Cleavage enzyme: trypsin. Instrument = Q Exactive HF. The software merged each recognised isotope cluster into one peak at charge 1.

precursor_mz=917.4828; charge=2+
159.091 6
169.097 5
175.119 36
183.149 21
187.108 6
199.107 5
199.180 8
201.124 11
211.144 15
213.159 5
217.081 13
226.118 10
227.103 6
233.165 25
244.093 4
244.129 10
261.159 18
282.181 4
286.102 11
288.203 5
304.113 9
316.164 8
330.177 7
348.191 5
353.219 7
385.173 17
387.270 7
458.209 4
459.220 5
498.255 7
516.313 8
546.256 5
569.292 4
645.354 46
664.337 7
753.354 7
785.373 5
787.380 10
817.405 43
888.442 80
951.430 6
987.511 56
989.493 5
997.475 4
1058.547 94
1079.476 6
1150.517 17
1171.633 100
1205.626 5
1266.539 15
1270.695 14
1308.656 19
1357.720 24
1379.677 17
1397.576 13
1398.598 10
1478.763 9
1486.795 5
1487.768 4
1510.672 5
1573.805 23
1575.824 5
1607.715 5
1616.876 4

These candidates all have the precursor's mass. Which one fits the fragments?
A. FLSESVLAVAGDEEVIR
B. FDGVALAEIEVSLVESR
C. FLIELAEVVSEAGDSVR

A.

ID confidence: 0.99
What each peak is:
| m/z | ion |
|---|---|
| 1171.633 | y11 |
| 1058.547 | y10 |
| 888.442 | y8 |
| 987.511 | y9 |
| 645.354 | y5 |
| 817.405 | y7 |
| 175.119 | y1 |
| 233.165 | a2 |
| 1357.720 | y13 |
| 1573.805 | y15 |
| 261.159 | b2 |
| 1270.695 | y12 |
| 217.081 | internal-SE |
| 286.102 | internal-SES-H2O |
| 201.124 | internal-LS |
| 304.113 | internal-SES |
| 516.313 | y4 |
| 387.270 | y3 |
| 330.177 | b3-H2O |
| 187.108 | internal-SV |
| 546.256 | b5-H2O |
| 459.220 | b4-H2O |
| 348.191 | b3 |
| 169.097 | internal-SV-H2O |
| 288.203 | y2 |
| 213.159 | internal-VL |
| 244.093 | internal-AGD |